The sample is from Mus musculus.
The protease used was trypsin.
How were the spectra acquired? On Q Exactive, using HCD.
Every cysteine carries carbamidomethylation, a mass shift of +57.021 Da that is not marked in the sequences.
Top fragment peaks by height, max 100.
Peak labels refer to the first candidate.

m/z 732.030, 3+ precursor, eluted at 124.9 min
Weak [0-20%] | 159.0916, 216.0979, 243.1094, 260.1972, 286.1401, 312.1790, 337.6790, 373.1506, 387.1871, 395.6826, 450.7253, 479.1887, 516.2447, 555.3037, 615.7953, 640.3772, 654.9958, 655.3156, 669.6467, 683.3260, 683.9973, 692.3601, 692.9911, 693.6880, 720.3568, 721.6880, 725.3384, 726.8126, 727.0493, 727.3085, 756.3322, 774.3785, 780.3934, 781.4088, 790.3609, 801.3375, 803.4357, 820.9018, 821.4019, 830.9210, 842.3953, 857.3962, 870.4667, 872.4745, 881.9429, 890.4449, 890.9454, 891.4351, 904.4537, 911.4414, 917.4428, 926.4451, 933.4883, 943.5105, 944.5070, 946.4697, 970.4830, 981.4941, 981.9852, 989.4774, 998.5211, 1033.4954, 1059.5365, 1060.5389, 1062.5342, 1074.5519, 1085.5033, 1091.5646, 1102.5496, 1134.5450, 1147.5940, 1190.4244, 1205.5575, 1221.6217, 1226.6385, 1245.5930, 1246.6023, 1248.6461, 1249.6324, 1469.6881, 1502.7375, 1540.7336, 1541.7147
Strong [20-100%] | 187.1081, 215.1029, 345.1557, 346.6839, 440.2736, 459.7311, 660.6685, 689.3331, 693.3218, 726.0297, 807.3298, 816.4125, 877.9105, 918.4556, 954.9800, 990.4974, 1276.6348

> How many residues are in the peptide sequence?
It has 18 residues.

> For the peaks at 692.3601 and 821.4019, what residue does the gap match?
Subtraction gives 129.0418, which matches the residue mass of glutamate (E) (129.0426).

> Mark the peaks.
- y3+, 440.2736
- y4+, 555.3037
- y5+, 692.3601
- y5++, 346.6839
- y6+, 821.4019
- y7+, 918.4556
- y7++, 459.7311
- y10+, 1205.5575
- y12++, 774.3785
- y13++, 830.9210
- y14++, 904.4537
- y15++, 954.9800
- y16++, 990.4974
- y16+++, 660.6685
- y17+++, 693.6880
- b2+, 215.1029
- b3+, 286.1401
- b4+, 387.1871
- b7+, 803.4357
- b10+, 1147.5940
- b11+, 1276.6348
- b13+, 1502.7375
- b15++, 877.9105
- y5-H2O++, 337.6790
- y7-H2O++, 450.7253
- y15-NH3++, 946.4697
- y16-H2O++, 981.4941
- y16-NH3++, 981.9852
- b5-H2O+, 516.2447
- a2+, 187.1081
- a11+, 1248.6461
- precursor-H2O+++, 726.0297
- int(WAS), 345.1557
- int(PEHD), 479.1887
- Imm-W, 159.0916

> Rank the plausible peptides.
DVATFLRWASEPEHDHRK (confident)
Likely also present: RIQEITEQLDITTSEYEK, charge 3, m/z 732.71; its peaks: b5+ 640.3772, y7+ 857.3962, b7+ 870.4667, y9+ 1085.5033, b10+ 1226.6385